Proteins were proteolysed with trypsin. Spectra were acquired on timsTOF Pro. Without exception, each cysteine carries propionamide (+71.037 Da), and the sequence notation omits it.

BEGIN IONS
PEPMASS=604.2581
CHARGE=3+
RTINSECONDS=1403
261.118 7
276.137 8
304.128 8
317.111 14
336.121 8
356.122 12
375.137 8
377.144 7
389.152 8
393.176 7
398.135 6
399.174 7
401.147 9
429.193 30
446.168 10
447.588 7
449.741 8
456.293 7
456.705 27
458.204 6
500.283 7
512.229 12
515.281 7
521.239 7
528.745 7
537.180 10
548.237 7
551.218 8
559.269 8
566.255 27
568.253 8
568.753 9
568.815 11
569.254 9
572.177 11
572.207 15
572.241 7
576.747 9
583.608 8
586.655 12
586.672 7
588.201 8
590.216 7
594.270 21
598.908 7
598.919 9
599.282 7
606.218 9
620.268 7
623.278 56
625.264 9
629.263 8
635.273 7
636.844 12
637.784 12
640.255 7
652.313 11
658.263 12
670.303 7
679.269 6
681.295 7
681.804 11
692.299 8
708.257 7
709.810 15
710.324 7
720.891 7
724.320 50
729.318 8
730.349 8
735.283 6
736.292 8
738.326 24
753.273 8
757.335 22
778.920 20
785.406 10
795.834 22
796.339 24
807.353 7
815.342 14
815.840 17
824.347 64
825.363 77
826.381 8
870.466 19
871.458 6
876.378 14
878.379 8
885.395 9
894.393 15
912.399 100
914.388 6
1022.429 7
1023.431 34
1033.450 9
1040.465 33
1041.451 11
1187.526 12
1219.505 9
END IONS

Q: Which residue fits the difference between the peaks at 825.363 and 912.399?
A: They sit 87.036 apart, and that matches serine (S) (residue mass 87.032).

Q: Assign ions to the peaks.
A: [(276.137, "int. FQ"), (317.111, "int. DGGS"), (336.121, "b3"), (375.137, "b4-H2O"), (429.193, "y3"), (456.705, "y8++"), (512.229, "y9-NH3++"), (566.255, "y4"), (594.270, "y10++"), (606.218, "b7-H2O"), (623.278, "y5"), (629.263, "y11-NH3++"), (637.784, "y11++"), (681.295, "y12++"), (709.810, "y13++"), (724.320, "y6"), (729.318, "y14-H2O++"), (738.326, "y14++"), (753.273, "b8-H2O"), (795.834, "y15++"), (796.339, "y15++ iso1"), (807.353, "y7-H2O"), (815.342, "y16-H2O++"), (815.840, "y16-NH3++"), (824.347, "y16++"), (825.363, "y7"), (894.393, "y8-H2O"), (912.399, "y8"), (1023.431, "y9-NH3"), (1040.465, "y9"), (1187.526, "y10")]

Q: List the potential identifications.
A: YGDGGSSFQSTTGHCVH
Est. probability: 0.99